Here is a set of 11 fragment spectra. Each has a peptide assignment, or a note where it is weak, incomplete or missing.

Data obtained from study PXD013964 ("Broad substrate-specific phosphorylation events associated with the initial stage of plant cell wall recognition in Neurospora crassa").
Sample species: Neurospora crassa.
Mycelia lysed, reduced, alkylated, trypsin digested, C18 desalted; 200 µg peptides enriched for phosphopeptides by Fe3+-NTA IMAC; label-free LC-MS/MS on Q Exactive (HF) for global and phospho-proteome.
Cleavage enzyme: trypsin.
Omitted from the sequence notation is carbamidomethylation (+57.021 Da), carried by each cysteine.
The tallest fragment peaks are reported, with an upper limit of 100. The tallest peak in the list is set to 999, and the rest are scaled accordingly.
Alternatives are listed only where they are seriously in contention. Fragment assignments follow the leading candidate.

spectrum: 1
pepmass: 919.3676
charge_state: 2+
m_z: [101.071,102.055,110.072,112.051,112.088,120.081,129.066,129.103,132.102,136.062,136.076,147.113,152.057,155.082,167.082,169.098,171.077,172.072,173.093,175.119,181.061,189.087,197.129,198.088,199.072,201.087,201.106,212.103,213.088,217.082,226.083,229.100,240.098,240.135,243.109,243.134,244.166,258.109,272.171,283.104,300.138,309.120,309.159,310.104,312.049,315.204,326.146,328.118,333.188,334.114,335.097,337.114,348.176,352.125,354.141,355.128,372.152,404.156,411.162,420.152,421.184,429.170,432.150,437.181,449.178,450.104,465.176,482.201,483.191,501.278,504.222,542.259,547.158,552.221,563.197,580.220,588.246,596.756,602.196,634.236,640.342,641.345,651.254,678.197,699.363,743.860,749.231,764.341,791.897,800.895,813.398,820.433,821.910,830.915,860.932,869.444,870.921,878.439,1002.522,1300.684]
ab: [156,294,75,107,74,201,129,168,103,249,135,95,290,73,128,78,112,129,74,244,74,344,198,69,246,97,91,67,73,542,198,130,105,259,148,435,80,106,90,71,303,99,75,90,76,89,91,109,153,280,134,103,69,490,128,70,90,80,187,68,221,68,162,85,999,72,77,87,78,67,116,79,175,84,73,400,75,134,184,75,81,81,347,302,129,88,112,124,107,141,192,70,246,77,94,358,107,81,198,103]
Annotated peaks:
- y1 +L, 132.102
- y3 +SE, 348.176
- b2 +[Gln->pyro-Glu]-QN, 226.083
- b3 +G, 283.104
- b4 +S[Phospho], 450.104
- b5 +P, 547.158
- b6 +M, 678.197
- b7 +A, 749.231
- y2-18, 243.134
- b4-98, 352.125
- b5-98, 449.178
- b6-98, 580.220
- b7-98, 651.254
- b8-98, 764.341
- a2, 198.088
- int GAE-18, 240.098
- int NGA, 243.109
- int GAE, 258.109
- int PMA, 300.138
- int EQN-18, 354.141
- int EQN, 372.152
- Imm-Q, 101.071
- Imm-E, 102.055
Top hit: [Gln->pyro-Glu]-QNGS[Phospho]PMAIEQNGAESEL (confidence 0.99)
Molecular formula: C71H113N20O33PS
Cleavages seen: 8 of 16
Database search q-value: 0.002
From protein: Casein kinase II subunit beta-1 (ckb-1, Q8TG12)

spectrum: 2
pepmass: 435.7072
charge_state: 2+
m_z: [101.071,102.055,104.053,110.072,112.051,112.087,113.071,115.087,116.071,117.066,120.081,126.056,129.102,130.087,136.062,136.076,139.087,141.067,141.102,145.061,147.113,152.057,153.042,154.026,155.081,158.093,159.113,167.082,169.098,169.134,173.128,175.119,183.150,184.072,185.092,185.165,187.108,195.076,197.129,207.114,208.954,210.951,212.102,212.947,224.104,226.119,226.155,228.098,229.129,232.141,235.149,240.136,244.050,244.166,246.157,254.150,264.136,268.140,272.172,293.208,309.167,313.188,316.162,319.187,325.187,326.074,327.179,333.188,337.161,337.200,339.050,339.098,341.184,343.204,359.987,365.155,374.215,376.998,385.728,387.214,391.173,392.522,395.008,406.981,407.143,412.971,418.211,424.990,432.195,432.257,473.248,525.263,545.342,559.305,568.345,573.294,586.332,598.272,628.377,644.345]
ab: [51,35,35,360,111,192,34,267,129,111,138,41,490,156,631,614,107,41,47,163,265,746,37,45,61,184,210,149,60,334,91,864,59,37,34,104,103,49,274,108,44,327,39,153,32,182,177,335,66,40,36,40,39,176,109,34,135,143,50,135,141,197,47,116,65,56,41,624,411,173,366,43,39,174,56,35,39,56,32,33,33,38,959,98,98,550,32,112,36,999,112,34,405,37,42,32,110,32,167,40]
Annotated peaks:
- y1 +R, 175.119
- y2 +A, 246.157
- y3 +S, 333.188
- y4 +V, 432.257
- y5 +L, 545.342
- b2 +SG, 145.061
- b3 +T[Phospho], 326.074
- y1-17, 158.093
- y2-17, 229.129
- y3-17, 316.162
- y6-98, 628.377
- y7-98^2+, 343.204
- b3-98, 228.098
- b4-98, 341.184
- a2, 117.066
- Imm-R-17, 112.087
Top hit: SGT[Phospho]LVSAR (confidence 0.99)
Molecular formula: C32H60N11O15P
Cleavages seen: 6 of 7
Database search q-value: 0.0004
From protein: M protein, serotype 2.1 (NCU08962, Q7S7F2)

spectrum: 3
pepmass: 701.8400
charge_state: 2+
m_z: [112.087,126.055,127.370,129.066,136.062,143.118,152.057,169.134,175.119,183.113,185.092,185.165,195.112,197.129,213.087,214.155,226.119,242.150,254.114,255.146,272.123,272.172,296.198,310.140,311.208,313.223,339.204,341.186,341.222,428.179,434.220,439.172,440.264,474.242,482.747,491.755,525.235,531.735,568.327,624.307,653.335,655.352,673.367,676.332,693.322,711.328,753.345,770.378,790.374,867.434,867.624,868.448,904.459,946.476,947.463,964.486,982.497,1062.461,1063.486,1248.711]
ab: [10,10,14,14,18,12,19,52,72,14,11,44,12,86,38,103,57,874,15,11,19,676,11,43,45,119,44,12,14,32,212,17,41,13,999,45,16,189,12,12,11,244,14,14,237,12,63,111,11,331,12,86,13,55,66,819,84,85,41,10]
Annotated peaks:
- y1 +R, 175.119
- y2 +P, 272.172
- y3 +S[Phospho], 439.172
- y9, 1062.461
- y9^2+, 531.735
- b2 +AG, 129.066
- b3 +I, 242.150
- b4 +V, 341.222
- y2-17, 255.146
- y4-98, 440.264
- y6-98, 655.352
- y7-98, 770.378
- y8-98, 867.434
- y8-98^2+, 434.220
- y9-98, 964.486
- y9-98^2+, 482.747
- a3, 214.155
- a4, 313.223
- precursor-17^2+, 693.322
- int VP-28, 169.134
- int PD-28, 185.092
- int PP, 195.112
- int VP, 197.129
- int PD, 213.087
- int PPD, 310.140
- int PDSQ, 428.179
- int PPDSQ, 525.235
- Imm-R-17, 112.087
Top hit: AGIVPPDSQVS[Phospho]PR (confidence 0.99)
Molecular formula: C57H96N17O22P
Cleavages seen: 6 of 12
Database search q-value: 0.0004
From protein: FKH1 (NCU00019, Q7RY86)

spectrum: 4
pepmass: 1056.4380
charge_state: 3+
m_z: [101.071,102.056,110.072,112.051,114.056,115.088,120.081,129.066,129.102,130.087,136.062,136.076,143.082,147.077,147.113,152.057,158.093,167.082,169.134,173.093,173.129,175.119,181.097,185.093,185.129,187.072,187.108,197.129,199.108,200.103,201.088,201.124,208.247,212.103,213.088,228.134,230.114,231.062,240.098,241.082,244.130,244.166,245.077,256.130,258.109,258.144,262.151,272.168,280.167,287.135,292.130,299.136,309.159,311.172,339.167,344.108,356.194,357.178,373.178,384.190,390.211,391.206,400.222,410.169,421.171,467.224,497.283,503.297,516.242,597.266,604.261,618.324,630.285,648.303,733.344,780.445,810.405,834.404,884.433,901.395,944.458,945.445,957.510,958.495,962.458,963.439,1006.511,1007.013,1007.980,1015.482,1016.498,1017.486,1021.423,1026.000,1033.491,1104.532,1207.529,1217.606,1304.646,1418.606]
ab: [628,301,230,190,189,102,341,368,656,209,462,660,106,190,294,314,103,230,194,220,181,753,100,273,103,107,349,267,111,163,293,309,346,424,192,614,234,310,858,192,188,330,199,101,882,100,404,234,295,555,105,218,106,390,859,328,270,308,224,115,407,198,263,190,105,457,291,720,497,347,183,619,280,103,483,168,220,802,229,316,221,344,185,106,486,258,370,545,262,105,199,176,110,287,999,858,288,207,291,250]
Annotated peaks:
- y1 +R, 175.119
- y2 +S, 262.151
- y3 +Q, 390.211
- y4 +I, 503.297
- y5 +D, 618.324
- y6 +D, 733.344
- y7 +T, 834.404
- y8 +Q, 962.458
- y9 +A, 1033.491
- y10 +A, 1104.532
- y11 +L, 1217.606
- y12 +S, 1304.646
- b2 +EQ, 258.109
- b3 +V, 357.178
- b5 +QY, 648.303
- b8 +EED, 1021.423
- y1-17, 158.093
- y3-17, 373.178
- y8-18, 944.458
- y8-17, 945.445
- y9-18, 1015.482
- b2-18, 240.098
- b2-17, 241.082
- b3-18, 339.167
- b4-18, 467.224
- b5-18, 630.285
- a1, 102.056
- a2, 230.114
- int AA-28, 115.088
- int AA, 143.082
- int AE-28, 173.093
- int SL-28, 173.129
- int LA, 185.129
- int DA, 187.072
- int AQ, 200.103
- int AE, 201.088
- int SL, 201.124
- int QV, 228.134
- int DD, 231.062
- int ED, 245.077
- int QY, 292.130
- int QVQ, 356.194
- int QYE, 421.171
- Imm-Q, 101.071
- Imm-Y, 136.076
Top hit: EQVQYEEDDAES[Phospho]TQMSLAAQTDDIQSR (confidence 0.50); or EQVQYEEDDAEST[Phospho]QMSLAAQTDDIQSR (confidence 0.40); or EQVQYEEDDAESTQMS[Phospho]LAAQTDDIQSR (confidence 0.05)
Too few site-determining ions to place the modification firmly.
From protein: Eukaryotic translation initiation factor 3 subunit L (NCU06279, Q7SB62)

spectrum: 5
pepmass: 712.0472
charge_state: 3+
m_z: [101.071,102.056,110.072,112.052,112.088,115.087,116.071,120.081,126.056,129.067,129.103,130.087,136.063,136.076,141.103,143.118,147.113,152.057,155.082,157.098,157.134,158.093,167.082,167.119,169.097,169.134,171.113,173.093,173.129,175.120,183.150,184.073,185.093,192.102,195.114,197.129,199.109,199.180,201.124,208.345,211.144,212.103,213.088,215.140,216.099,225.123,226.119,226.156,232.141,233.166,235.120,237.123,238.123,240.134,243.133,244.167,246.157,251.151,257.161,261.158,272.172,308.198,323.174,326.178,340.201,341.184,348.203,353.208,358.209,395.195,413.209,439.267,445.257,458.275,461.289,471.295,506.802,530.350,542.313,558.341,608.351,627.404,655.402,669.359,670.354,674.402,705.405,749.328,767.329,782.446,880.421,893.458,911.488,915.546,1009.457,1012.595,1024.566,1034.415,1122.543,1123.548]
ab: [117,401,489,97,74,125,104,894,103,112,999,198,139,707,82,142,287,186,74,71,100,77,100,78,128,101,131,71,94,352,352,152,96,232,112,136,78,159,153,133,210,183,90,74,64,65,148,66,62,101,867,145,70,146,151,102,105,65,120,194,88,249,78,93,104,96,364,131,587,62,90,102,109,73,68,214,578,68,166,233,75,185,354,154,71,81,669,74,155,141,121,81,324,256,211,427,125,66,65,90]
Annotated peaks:
- y1 +K, 147.113
- y2 +N, 261.158
- y3 +P, 358.209
- y4 +L, 471.295
- y5 +H, 608.351
- y6 +P, 705.405
- y6^2+, 353.208
- y8 +PI, 915.546
- y8^2+, 458.275
- y9 +P, 1012.595
- y9^2+, 506.802
- b2 +KQ, 257.161
- b6, 767.329
- b7 +L, 880.421
- b8 +E, 1009.457
- b9 +L, 1122.543
- y1-18, 129.103
- y1-17, 130.087
- y3-18, 340.201
- y3-17, 341.184
- b2-17, 240.134
- b2-18^2+, 120.081
- b3-98, 326.178
- b4-98, 439.267
- b6-98, 669.359
- b6-18, 749.328
- b7-98, 782.446
- b8-98, 911.488
- b9-98, 1024.566
- int LPP, 308.198
- int IPH, 348.203
- int PIPH, 445.257
- int IPHL, 461.289
- int PPIPH, 542.313
- int PIPHL, 558.341
- Imm-Q, 101.071
- Imm-E, 102.056
- Imm-H, 110.072
- b9 M+1, 1123.548
Top hit: KQS[Phospho]ITELELPPIPHLPNK (confidence 0.90); or KQSIT[Phospho]ELELPPIPHLPNK (confidence 0.05)
Too few site-determining ions to place the modification firmly.
Molecular formula: C94H157N24O30P
Cleavages seen: 12 of 17
From protein: Sec7 domain-containing protein (NCU02347, Q7S408)

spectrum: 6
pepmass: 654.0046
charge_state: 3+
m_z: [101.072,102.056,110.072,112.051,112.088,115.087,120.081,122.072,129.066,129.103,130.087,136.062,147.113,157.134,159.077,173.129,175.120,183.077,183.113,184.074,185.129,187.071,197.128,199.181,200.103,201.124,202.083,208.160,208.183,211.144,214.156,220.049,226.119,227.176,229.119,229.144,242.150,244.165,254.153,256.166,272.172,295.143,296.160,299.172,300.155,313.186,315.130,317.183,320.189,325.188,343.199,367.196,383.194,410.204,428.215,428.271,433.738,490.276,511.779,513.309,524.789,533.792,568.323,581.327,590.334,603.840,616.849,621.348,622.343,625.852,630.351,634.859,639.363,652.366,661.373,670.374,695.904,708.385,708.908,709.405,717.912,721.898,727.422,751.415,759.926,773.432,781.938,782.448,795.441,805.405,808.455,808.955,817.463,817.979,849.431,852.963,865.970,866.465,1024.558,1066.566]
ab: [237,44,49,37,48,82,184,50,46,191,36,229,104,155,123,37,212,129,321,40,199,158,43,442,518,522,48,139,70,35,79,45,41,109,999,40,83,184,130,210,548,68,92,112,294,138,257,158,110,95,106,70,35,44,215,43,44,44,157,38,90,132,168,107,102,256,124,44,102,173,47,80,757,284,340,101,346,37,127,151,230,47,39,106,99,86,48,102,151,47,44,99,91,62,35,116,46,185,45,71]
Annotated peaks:
- y1 +R, 175.120
- y2 +P, 272.172
- y3 +R, 428.271
- y5 +PN, 639.363
- y5^2+, 320.189
- y16^2+, 866.465
- b2 +LD, 229.119
- b3 +A, 300.155
- b4 +Q, 428.215
- y5-17, 622.343
- y6-98, 708.385
- y8-98^2+, 433.738
- y9-98^2+, 490.276
- y10-98, 1066.566
- y10-98^2+, 533.792
- y11-98^2+, 590.334
- y12-98^2+, 625.852
- y13-98^2+, 661.373
- y14-98^2+, 717.912
- y15-98^2+, 781.938
- y16-98^2+, 817.463
- b4-18, 410.204
- a2, 201.124
- precursor-98^3+, 621.348
- int LAA, 256.166
- int AQL, 313.186
- int DAQ, 315.130
- int AALS, 343.199
- Imm-Q, 101.072
- Imm-R-17, 112.088
Top hit: LDAQLAALSLGTS[Phospho]PNRPR (confidence 0.90); or LDAQLAALSLGT[Phospho]SPNRPR (confidence 0.05)
Too few site-determining ions to place the modification firmly.
Molecular formula: C80H139N26O29P
Cleavages seen: 7 of 17
From protein: Uncharacterized protein (NCU03681, Q1K809)

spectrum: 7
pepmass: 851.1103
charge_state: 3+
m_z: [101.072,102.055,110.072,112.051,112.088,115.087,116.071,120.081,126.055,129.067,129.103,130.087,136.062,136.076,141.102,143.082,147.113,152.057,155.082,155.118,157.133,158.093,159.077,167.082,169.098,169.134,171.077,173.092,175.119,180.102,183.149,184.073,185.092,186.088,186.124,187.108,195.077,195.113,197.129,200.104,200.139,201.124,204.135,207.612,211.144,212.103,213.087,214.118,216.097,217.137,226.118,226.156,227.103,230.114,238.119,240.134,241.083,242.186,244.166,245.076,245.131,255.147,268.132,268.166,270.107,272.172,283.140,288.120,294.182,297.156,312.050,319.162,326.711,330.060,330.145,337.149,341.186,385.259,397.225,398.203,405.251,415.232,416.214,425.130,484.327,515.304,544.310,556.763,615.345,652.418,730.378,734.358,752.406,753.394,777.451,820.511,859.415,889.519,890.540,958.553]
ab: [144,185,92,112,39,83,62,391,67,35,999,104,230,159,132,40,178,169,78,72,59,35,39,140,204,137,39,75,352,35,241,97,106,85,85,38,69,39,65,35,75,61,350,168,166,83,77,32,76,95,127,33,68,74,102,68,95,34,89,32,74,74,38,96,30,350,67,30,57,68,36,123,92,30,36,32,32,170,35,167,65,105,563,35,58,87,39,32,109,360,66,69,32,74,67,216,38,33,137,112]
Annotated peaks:
- y1 +R, 175.119
- y2 +P, 272.172
- y3 +I, 385.259
- y4 +V, 484.327
- y6 +PA, 652.418
- y6^2+, 326.711
- y8 +PA, 820.511
- b2 +IP, 211.144
- b4 +PP, 405.251
- b9, 890.540
- y1-17, 158.093
- y2-17, 255.147
- y9-98, 889.519
- a2, 183.149
- int APA, 240.134
- int PAV, 268.166
- Imm-R-17, 112.088
Top hit: IPPPLSTIAPSTSNTSS[Phospho]PAPAVIPR (confidence 0.35); or IPPPLSTIAPSTSNTS[Phospho]SPAPAVIPR (confidence 0.25); or IPPPLSTIAPSTSNT[Phospho]SSPAPAVIPR (confidence 0.10); or IPPPLSTIAPSTS[Phospho]NTSSPAPAVIPR (confidence 0.10); or other (confidence 0.20)
Too few site-determining ions to place the modification firmly.

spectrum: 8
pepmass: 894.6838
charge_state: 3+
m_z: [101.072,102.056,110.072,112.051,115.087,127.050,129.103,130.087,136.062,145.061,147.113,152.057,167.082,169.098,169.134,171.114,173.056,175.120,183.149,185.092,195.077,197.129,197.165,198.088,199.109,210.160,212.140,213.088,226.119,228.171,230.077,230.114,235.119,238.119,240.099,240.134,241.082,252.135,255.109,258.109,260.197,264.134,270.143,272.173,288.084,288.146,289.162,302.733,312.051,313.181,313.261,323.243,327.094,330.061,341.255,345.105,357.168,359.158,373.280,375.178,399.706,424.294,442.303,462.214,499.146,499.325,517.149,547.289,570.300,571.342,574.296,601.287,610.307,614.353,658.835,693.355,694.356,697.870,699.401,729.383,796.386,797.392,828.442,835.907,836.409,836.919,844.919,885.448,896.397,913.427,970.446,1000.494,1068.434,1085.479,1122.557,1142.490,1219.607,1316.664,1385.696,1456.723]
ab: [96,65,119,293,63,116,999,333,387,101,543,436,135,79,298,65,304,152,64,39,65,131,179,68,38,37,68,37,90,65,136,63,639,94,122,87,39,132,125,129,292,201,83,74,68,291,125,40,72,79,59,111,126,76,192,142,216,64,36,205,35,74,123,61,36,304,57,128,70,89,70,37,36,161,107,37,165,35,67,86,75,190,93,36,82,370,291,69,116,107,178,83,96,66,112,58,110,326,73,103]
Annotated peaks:
- y1 +K, 147.113
- y2 +I, 260.197
- y3 +I, 373.280
- b2 +KV, 228.171
- b3 +L, 341.255
- b4 +T, 442.303
- b5 +E, 571.342
- b6 +Q, 699.401
- b7 +E, 828.442
- b9 +GD, 1000.494
- y1-18, 129.103
- y1-17, 130.087
- y5-98, 499.325
- y6-98, 614.353
- y7-98, 729.383
- y10-98, 1068.434
- b2-18, 210.160
- b3-18, 323.243
- b4-18, 424.294
- a3, 313.261
- int GDG, 230.077
- int DGD, 288.084
- int GDGD, 345.105
- int TEQ, 359.158
- Imm-Q, 101.072
- Imm-E, 102.056
Top hit: KVLTEQEGDGDGDGDGDS[Phospho]DDGS[Phospho]IIK (confidence 0.99)
Molecular formula: C100H162N28O54P2
Cleavages seen: 10 of 24
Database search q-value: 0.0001
From protein: GMP synthase (NCU06311, Q7SAC0)

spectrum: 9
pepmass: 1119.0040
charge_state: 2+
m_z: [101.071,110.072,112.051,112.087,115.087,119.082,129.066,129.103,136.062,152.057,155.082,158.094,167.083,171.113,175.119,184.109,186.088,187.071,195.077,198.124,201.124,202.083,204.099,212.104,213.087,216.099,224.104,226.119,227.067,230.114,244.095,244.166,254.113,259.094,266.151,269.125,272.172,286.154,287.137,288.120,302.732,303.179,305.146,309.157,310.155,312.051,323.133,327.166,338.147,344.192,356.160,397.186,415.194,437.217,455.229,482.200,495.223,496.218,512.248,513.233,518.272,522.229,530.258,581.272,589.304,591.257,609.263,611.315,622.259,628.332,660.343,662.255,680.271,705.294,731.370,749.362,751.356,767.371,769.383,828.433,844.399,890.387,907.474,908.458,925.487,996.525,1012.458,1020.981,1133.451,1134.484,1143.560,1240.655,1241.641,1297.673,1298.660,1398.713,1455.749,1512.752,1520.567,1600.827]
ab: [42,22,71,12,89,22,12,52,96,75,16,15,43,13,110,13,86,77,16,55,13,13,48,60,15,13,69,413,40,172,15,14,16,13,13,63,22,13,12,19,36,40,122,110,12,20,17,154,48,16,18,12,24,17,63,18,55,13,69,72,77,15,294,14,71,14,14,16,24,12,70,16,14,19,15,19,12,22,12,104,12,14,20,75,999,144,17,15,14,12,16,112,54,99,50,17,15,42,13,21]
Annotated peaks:
- y1 +R, 175.119
- y2 +Q, 303.179
- y4 +SQ, 518.272
- y5 +A, 589.304
- y6 +A, 660.343
- y7 +A, 731.370
- y8 +P, 828.433
- y9 +P, 925.487
- y10 +A, 996.525
- y12 +PF, 1240.655
- y13 +G, 1297.673
- y14 +T, 1398.713
- y15 +G, 1455.749
- y16 +G, 1512.752
- y1-17, 158.094
- y2-17, 286.154
- y9-18, 907.474
- y9-17, 908.458
- int SGG, 202.083
- int AAS-18, 212.104
- int GGT, 216.099
- int AAS, 230.114
- int APP, 266.151
- int PGN, 269.125
- int ASQ, 287.137
- int PGNS, 356.160
- int ASQQ, 415.194
- Imm-Q, 101.071
- Imm-R-17, 112.087
Top hit: TTS[Phospho]PGNSGGTGPFAPPAAASQQR (confidence 0.55); or TTSPGNS[Phospho]GGTGPFAPPAAASQQR (confidence 0.20); or TT[Phospho]SPGNSGGTGPFAPPAAASQQR (confidence 0.10); or T[Phospho]TSPGNSGGTGPFAPPAAASQQR (confidence 0.10)
Too few site-determining ions to place the modification firmly.
From protein: Mso1 N-terminal domain-containing protein (NCU04151, Q1K7K8)

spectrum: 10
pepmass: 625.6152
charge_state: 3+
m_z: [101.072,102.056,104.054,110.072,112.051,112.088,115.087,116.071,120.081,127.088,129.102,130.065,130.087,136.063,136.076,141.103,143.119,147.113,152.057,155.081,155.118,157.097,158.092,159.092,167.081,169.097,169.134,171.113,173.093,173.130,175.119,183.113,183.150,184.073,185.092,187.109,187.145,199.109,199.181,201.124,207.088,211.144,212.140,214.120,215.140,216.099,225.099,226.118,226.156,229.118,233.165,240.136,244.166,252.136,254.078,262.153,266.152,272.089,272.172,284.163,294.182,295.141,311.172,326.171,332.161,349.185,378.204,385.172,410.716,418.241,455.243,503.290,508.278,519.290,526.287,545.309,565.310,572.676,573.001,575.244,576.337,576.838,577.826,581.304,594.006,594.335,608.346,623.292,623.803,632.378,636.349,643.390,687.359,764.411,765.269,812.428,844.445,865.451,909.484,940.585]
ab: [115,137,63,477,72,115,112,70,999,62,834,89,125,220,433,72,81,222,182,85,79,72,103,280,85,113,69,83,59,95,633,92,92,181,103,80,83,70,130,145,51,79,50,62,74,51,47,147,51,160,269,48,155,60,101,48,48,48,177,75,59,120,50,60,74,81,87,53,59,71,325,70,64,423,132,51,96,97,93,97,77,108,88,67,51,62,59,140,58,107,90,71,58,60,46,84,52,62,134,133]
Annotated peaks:
- y1 +R, 175.119
- y2 +S, 262.153
- y3 +S, 349.185
- y5 +GL, 519.290
- y6 +L, 632.378
- y1-17, 158.092
- y3-17, 332.161
- b3-98, 272.089
- b4-98, 385.172
- Imm-R-17, 112.088
- Imm-F, 120.081
- Imm-W, 159.092
Top hit: DSS[Phospho]IPSFAGDWLGLSSR (confidence 0.35); or DSSIPS[Phospho]FAGDWLGLSSR (confidence 0.25); or DS[Phospho]SIPSFAGDWLGLSSR (confidence 0.25)
Too few site-determining ions to place the modification firmly.
From protein: non-specific serine/threonine protein kinase (stk-22, Q1K5E5)

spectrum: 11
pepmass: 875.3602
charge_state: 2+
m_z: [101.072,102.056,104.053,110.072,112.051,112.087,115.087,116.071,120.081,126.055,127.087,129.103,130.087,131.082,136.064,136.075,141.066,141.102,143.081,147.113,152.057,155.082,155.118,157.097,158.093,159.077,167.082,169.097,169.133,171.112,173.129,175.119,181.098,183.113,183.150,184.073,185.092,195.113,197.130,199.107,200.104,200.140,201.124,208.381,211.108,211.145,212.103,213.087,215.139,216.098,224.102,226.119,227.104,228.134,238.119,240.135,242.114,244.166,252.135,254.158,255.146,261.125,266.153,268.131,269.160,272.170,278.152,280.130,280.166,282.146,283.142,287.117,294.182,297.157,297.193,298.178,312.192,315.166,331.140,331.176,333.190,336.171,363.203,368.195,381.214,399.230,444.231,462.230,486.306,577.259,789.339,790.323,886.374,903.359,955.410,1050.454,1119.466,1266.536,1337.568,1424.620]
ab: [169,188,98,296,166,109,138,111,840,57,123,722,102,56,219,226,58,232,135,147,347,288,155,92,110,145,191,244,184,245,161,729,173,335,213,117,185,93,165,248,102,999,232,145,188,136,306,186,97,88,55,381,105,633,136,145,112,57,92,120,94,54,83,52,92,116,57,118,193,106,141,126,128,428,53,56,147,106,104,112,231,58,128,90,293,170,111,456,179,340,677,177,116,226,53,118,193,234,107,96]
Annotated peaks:
- y1 +R, 175.119
- y3 +GT, 333.190
- y4 +E, 462.230
- y5 +D, 577.259
- y7 +PD, 789.339
- y9 +FN, 1050.454
- b2 +NL, 228.134
- b3 +S, 315.166
- y1-17, 158.093
- y10-98, 1119.466
- y11-98, 1266.536
- y12-98, 1337.568
- y13-98, 1424.620
- b2-17, 211.108
- b3-18, 297.157
- b4-18, 368.195
- a2, 200.140
- Imm-E, 102.056
- Imm-R-17, 112.087
- Imm-F, 120.081
Top hit: NLSAFS[Phospho]FNPDDEGTR (confidence 0.99)
Molecular formula: C71H105N20O30P
Cleavages seen: 8 of 14
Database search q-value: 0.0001
From protein: Cep57 centrosome microtubule-binding domain-containing protein (NCU03225, Q7SGU4)